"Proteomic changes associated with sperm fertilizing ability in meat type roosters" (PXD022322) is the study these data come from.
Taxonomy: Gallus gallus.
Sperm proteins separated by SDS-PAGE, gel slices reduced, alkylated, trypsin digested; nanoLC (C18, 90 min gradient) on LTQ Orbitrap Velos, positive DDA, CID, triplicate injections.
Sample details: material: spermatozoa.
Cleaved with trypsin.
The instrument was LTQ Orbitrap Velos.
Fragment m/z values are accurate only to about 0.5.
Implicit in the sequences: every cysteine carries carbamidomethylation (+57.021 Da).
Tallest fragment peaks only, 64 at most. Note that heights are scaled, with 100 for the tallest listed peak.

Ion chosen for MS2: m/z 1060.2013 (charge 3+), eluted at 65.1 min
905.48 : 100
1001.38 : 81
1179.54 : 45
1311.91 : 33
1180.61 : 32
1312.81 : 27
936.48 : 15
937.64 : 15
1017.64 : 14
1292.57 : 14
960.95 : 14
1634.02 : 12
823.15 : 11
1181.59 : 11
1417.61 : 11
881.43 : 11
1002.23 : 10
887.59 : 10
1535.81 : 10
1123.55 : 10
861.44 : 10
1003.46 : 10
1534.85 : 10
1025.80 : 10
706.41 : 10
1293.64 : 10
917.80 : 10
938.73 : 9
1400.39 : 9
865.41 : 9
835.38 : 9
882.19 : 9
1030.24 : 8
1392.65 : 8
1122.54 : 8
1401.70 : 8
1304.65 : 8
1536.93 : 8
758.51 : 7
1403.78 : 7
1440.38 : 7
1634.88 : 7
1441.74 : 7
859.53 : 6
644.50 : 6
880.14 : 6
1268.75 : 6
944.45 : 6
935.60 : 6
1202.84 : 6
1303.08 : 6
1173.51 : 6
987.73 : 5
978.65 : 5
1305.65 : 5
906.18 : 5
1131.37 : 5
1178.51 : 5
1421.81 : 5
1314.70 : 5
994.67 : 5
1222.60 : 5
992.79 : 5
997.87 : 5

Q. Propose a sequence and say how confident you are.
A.
* AVEEKSCNCLLLKVNQIGSVTESLQACK | 0.99

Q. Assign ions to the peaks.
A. 644.50 [b6]; 706.41 [y6]; 823.15 [b14 2+]; 835.38 [y7]; 880.14 [b15 2+]; 881.43 [y16 2+]; 917.80 [y24 3+]; 936.48 [y8]; 994.67 [y18 2+]; 1122.54 [y10]; 1131.37 [y20 2+]; 1173.51 [b10-H2O]; 1179.54 [y11]; 1180.61 [y11 iso1]; 1292.57 [y12]; 1293.64 [y12 iso1]; 1304.65 [b11]; 1305.65 [b11 iso1]; 1311.91 [y23 2+]; 1401.70 [b25 2+]; 1403.78 [y13-NH3]; 1417.61 [b12]; 1440.38 [y25 2+]; 1534.85 [y14]; 1535.81 [y14 iso1]; 1634.02 [y15]; 1634.88 [y15 iso1]